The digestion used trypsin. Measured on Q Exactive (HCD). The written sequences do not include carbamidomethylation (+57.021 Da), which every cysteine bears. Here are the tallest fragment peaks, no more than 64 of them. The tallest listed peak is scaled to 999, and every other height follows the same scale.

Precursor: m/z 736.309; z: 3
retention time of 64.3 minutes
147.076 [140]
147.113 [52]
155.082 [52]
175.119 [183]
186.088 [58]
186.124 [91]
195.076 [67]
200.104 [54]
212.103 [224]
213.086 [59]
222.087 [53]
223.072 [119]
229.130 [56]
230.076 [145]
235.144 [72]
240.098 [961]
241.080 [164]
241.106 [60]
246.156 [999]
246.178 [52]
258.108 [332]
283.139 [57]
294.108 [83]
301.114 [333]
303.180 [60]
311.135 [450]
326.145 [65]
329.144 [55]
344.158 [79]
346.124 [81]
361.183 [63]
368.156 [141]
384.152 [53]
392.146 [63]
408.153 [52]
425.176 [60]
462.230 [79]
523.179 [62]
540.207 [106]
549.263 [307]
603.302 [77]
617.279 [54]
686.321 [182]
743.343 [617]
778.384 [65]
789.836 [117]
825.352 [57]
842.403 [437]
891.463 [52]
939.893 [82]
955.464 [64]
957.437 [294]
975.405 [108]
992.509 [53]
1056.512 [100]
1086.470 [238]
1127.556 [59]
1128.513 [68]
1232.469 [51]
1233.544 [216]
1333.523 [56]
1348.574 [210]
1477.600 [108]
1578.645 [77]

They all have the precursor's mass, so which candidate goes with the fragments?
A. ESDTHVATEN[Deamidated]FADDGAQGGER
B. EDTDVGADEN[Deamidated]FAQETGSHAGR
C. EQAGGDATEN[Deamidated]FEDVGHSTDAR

C: EQAGGDATEN[Deamidated]FEDVGHSTDAR. b and y ions matched to peaks: 3 for A, 3 for B and 21 for C.

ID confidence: firm
Interpreted peaks: 175.119 -> y1, 186.088 -> internal-AGG, 200.104 -> internal-QA, 229.130 -> y2-NH3, 230.076 -> internal-GGD, 240.098 -> b2-H2O, 241.080 -> b2-NH3, 246.156 -> y2, 258.108 -> b2, 301.114 -> internal-AGGD, 311.135 -> b3-H2O, 326.145 -> internal-HST, 329.144 -> b3, 344.158 -> y3-NH3, 346.124 -> internal-TEN[Deamidated], 361.183 -> y3, 368.156 -> b4-H2O, 392.146 -> internal-EN[Deamidated]F, 425.176 -> b5-H2O, 462.230 -> y4, 540.207 -> b6-H2O, 549.263 -> y5, 617.279 -> y11++, 686.321 -> y6, 743.343 -> y7, 789.836 -> y14++, 825.352 -> y15++, 842.403 -> y8, 939.893 -> y18++, 957.437 -> y9, 975.405 -> y19++, 1086.470 -> y10, 1232.469 -> b12-H2O, 1233.544 -> y11, 1348.574 -> y12, 1477.600 -> y13, 1578.645 -> y14